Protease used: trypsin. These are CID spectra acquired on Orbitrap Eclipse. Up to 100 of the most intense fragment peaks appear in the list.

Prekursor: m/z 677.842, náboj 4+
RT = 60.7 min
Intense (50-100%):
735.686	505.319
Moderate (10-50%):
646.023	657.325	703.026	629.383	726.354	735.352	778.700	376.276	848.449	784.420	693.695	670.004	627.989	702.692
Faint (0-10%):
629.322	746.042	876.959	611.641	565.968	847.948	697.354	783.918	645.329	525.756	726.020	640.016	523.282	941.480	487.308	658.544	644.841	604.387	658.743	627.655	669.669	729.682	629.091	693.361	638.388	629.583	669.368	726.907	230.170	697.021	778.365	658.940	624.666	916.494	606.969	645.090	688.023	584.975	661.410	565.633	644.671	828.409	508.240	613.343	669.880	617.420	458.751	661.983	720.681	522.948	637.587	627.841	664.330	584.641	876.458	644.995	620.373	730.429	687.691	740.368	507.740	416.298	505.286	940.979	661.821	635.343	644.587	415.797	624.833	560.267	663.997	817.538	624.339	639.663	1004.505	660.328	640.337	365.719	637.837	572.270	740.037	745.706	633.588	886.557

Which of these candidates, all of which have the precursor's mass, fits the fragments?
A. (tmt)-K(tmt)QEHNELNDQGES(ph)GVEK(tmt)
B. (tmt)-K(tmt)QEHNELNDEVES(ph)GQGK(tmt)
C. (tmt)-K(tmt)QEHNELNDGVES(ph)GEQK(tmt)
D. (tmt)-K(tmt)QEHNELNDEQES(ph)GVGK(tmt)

The answer is A. How many b and y ions match? 16 for A, 6 for B, 5 for C and 6 for D.

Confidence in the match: 99%
Fragment matches:
  376.28 y1
  505.32 y2
  604.39 y3
  661.41 y4
  828.41 y5
  507.74 y7++
  783.92 b9++
  522.95 b9+++
  847.95 b10++
  565.63 b10+++
  876.46 b11++
  584.64 b11+++
  940.98 b12++
  627.66 b12+++
  735.35 b15+++
  778.37 b16+++
  487.31 y2-H2O
  730.43 y5-H3PO4
  365.72 y5-H3PO4++
  916.49 y7-H3PO4
  458.75 y7-H3PO4++
  230.17 tag ion
  584.98 b11+++ 13C